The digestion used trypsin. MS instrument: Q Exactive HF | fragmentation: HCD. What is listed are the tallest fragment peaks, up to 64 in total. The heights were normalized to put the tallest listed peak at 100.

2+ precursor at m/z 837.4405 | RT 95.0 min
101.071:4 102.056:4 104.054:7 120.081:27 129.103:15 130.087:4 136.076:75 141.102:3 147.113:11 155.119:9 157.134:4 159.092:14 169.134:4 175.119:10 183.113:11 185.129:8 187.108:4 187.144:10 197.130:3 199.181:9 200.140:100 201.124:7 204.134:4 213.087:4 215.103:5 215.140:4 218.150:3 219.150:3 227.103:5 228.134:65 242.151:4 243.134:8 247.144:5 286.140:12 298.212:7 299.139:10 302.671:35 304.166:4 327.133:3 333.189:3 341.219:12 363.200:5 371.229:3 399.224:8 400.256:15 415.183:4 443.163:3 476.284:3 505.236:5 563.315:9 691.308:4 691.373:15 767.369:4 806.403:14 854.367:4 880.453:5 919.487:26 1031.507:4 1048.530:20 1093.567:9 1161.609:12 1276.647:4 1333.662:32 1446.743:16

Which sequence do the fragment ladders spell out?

The 2+ precursor at m/z 837.4405 corresponds to a neutral mass of 1672.866 Da.

The y series is read from the C-terminus and starts from water plus a proton (19.018):
y1 175.119: +156.101 = R
y3 363.200: +188.081 = a gap that fits G + M, or S + T (order open)
y4 476.284: +113.084 = L/I
y5 563.315: +87.031 = S
y6 691.373: +128.058 = Q
y7 806.403: +115.030 = D
y8 919.487: +113.084 = L/I
y9 1048.530: +129.043 = E
y10 1161.609: +113.079 = L/I
y11 1276.647: +115.038 = D
y12 1333.662: +57.015 = G
y13 1446.743: +113.081 = L/I
Gap from the last y ion to MH+: 227.13 = a gap that fits A + R, or L/I + N, or Q + V (order open)

From the N-terminus, the b series, with one proton (1.007) as its origin:
b2 228.134: +227.127 = a gap that fits A + R, or L/I + N, or Q + V (order open)
b3 341.219: +113.085 = L/I

The steps fix (227.127 Da)LGDLELDQSL(188.081 Da)R, where a mass stands for residues that they leave open. L stands for leucine or isoleucine, which have the same mass.

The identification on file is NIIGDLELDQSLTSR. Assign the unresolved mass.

227.127: NI, 227.127 by calculation
188.081: TS, 188.080 by calculation
Peptide mass: 1672.863 Da (calculated).

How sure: firm
Assignments: [(200.140, "a2"), (228.134, "b2"), (1333.662, "y12"), (919.487, "y8"), (1048.530, "y9"), (1446.743, "y13"), (691.373, "y6"), (806.403, "y7"), (286.140, "internal-IGD"), (341.219, "b3"), (1161.609, "y10"), (183.113, "internal-SL-H2O"), (175.119, "y1"), (187.144, "internal-LT-CO"), (563.315, "y5"), (243.134, "internal-LE"), (399.224, "internal-IIGD"), (201.124, "internal-SL"), (363.200, "y3"), (215.140, "internal-LT"), (101.071, "imm. Q"), (415.183, "internal-GDLE"), (102.056, "imm. E"), (1031.507, "y9-NH3"), (1276.647, "y11"), (197.130, "internal-LT-H2O"), (476.284, "y4")]